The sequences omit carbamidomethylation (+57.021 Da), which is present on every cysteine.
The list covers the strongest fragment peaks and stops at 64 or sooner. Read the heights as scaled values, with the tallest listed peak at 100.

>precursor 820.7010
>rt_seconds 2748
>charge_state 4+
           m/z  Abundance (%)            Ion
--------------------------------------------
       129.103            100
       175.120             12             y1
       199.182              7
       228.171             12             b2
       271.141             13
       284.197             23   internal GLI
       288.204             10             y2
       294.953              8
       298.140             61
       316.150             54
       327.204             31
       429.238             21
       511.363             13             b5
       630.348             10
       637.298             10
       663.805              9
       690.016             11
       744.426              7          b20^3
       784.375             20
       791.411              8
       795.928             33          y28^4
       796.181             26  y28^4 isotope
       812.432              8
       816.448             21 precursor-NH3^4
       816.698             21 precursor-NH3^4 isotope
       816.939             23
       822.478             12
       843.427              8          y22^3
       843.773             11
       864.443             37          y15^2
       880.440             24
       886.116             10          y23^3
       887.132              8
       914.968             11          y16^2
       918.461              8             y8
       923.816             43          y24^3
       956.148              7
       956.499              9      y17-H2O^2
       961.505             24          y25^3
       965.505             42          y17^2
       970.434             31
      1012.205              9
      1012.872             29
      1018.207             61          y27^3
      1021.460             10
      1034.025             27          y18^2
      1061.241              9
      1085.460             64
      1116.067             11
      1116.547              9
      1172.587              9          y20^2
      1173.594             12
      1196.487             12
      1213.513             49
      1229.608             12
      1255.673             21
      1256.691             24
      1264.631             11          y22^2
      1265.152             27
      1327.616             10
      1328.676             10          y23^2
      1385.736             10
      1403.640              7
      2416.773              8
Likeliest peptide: VKGLIIQALNYHTTPSRQPLMQGEQTSIR
Confidence in the match: confident, 99%
Chemical formula: C143H239N43O43S | Precursor error: +5.8 ppm | Share of listed intensity explained: 37% | Backbone bonds with an ion: 15 of 28 | Protein match: Kelch-like protein 34 (KLHL34, Q8N239) | Species: Homo sapiens | Observed mass: 3278.775 Da

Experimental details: Derived from Homo sapiens. Digestion enzyme: trypsin. Ions fragmented via HCD.